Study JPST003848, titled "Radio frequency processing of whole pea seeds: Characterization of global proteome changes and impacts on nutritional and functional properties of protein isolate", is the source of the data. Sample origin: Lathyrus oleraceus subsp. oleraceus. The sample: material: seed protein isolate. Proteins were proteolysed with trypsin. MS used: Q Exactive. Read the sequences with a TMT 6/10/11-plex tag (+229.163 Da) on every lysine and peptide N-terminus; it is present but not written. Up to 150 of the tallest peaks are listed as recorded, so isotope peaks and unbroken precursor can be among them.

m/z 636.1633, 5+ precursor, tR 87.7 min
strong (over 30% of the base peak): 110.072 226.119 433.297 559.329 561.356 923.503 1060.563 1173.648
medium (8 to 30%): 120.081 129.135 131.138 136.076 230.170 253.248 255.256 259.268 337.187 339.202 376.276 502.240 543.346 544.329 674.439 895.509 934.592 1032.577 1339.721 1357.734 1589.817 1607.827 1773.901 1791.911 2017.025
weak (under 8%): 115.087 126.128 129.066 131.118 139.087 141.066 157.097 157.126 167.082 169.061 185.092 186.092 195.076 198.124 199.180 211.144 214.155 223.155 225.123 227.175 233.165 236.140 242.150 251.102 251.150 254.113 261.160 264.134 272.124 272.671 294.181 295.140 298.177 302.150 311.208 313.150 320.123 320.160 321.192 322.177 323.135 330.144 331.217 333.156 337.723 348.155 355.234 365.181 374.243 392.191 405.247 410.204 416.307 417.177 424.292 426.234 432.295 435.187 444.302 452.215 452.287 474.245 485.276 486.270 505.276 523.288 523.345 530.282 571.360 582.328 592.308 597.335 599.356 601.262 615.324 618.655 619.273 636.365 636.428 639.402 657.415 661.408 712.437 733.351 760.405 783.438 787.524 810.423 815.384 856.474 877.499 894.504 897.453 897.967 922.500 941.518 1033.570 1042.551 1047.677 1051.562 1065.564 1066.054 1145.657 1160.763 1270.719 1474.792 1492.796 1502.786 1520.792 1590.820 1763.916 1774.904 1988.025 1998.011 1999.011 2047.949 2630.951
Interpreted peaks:
ion	m/z
imm H	110.072
imm F	120.081
reporter ion	126.128
reporter ion	129.135
reporter ion	131.138
imm Y	136.076
int(PS-CO)	157.097
int(PN[Ammonia-loss]-CO)	167.082
int(PS)	185.092
int(PN[Ammonia-loss])	195.076
int(PQ-CO)	198.124
int(LI-CO)	199.180
int(LP)	211.144
int(QL-CO)	214.155
int(LH-CO)	223.155
int(PQ)	226.119
int(LI)	227.175
cleaved tag	230.170
int(IF-CO)	233.165
int(QL)	242.150
int(SY)	251.102
int(LH)	251.150
int(SPS-H2O)	254.113
int(IF)	261.160
int(SPS)	272.124
y3-NH3^2+	272.671
int(SPQ-H2O)	295.140
int(LPS)	298.177
int(SPQ)	313.150
int(PSY-H2O)	330.144
b1	331.217
y4^2+	337.723
int(PQL)	339.202
int(PSY)	348.155
int(QLI)	355.234
int(PN[Ammonia-loss]GL)	365.181
int(LIF)	374.243
y1	376.276
int(PSPQ)	410.204
a2	416.307
int(SPQL)	426.234
y2	433.297
int(PSYS)	435.187
b2	444.302
int(PQLI)	452.287
int(PN[Ammonia-loss]GLH)	502.240
int(PSPQL)	523.288
y3-H2O	543.346
y3-NH3	544.329
b3	559.329
y3	561.356
int(PQLIF)	599.356
int(PN[Ammonia-loss]GLHL)	615.324
int(PSYSPS)	619.273
y4-NH3	657.415
y4	674.439
int(PQLIFI)	712.437
y5	787.524
b6	810.423
a7	895.509
b7	923.503
y6	934.592
b8-H2O	1042.551
y7	1047.677
b8	1060.563
b18^2+	1065.564
a9	1145.657
y8	1160.763
b9	1173.648
b11-H2O	1339.721
b11	1357.734
a12	1492.796
b12-H2O	1502.786
b12	1520.792
b13-H2O	1589.817
b13-H2O iso1	1590.820
b13	1607.827
a15	1763.916
b15-H2O	1773.901
b15-H2O iso1	1774.904
b15	1791.911
b17-H2O	1999.011
b17	2017.025
Peptide candidates:
- TIDPN[Ammonia-loss]GLHLPSYSPSPQLIFIIQGK | more likely than not